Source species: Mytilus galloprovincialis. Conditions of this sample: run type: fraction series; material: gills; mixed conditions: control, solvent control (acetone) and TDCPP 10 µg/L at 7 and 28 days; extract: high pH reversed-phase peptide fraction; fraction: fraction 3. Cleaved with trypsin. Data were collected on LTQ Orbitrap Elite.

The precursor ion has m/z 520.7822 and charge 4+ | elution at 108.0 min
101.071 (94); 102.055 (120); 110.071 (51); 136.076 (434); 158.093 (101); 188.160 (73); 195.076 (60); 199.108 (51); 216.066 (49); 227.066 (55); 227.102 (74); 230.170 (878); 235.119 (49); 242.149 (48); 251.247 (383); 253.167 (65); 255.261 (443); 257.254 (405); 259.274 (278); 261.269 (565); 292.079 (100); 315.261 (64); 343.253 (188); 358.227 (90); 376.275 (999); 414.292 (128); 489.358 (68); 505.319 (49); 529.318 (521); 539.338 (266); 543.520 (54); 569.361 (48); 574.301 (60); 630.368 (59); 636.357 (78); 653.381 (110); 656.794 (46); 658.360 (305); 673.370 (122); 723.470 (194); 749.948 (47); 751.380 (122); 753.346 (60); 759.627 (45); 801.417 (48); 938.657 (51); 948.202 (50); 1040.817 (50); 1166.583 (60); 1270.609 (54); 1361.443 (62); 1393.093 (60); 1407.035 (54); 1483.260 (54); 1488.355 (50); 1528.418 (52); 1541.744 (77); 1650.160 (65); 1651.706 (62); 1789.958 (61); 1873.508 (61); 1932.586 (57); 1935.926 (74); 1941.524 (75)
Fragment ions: y1 at 376.28; y2 at 539.34; y3 at 653.38; b1 at 343.25; b2 at 414.29; b3 at 529.32; b4 at 658.36; y3-NH3 at 636.36; y4-NH3 at 751.38; a1 at 315.26; a4 at 630.37; Imm-Q at 101.07; Imm-E at 102.06; Imm-Y at 136.08; intact tag at 230.17
Potential peptides:
1. (+229.16)-LADELRQEQDNYK(+229.16)	99%
Molecular formula: C84[13C]8H148N22[15N]2O30 | Mass error: -0.3 ppm | Share of listed intensity explained: 47% | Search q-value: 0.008